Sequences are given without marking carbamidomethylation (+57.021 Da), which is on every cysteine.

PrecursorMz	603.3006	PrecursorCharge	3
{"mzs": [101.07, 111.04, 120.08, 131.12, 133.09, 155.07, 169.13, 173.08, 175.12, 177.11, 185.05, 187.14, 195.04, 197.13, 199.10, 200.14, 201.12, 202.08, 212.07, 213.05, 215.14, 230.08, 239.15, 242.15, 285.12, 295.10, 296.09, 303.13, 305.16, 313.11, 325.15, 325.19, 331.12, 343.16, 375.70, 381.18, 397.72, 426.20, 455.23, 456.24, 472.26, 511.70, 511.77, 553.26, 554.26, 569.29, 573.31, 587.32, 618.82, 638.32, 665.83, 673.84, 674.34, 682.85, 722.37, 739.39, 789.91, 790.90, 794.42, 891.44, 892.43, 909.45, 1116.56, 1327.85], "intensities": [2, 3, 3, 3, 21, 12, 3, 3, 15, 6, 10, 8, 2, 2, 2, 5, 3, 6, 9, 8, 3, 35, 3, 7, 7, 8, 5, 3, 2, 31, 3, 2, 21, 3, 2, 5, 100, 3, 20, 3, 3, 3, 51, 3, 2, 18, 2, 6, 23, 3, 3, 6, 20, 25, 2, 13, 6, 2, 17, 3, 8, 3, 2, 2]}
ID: DNTLQVDIN(deam)GFTTGRR (secure)
Chemical formula: C75H122N24O28
Precursor mass error: -3.4 ppm
Matched intensity: 78%
Protein's organism: Homo sapiens
Neutral mass: 1806.880 Da
Annotated peaks: 101.07 = imm. Q | 120.08 = imm. F | 175.12 = y1+ | 187.14 = internal TL-CO | 197.13 = internal TL-H2O | 202.08 = a2+ | 212.07 = b2-H2O+ | 213.05 = b2-NH3+ | 215.14 = internal TL | 230.08 = b2+ | 242.15 = internal LQ | 303.13 = a3+ | 313.11 = b3-H2O+ | 331.12 = b3+ | 343.16 = internal QVD | 397.72 = y7++ | 426.20 = b4-H2O+ | 455.23 = y8++ | 456.24 = internal LQVD | 472.26 = y4-NH3+ | 511.77 = y9++ | 554.26 = b5-H2O+ | 569.29 = y10++ | 573.31 = y5-NH3+ | 618.82 = y11++ | 673.84 = y12-H2O++ | 674.34 = y12-NH3++ | 682.85 = y12++ | 739.39 = y13++ | 789.91 = y14++ | 794.42 = y7+ | 891.44 = y8-H2O+ | 892.43 = y8-NH3+ | 909.45 = y8+

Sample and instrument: The sample material stems from Homo sapiens. The study examines whether PAD2 enzymatically citrullinates the latency-associated peptide (LAP) of TGF-beta1 and maps the modified arginines. LAP incubated with PAD2 is compared with LAP alone by LC-MS/MS, partly using inclusion-list acquisition. Enzymatic digestion was performed using trypsin. The method of fragmentation was HCD.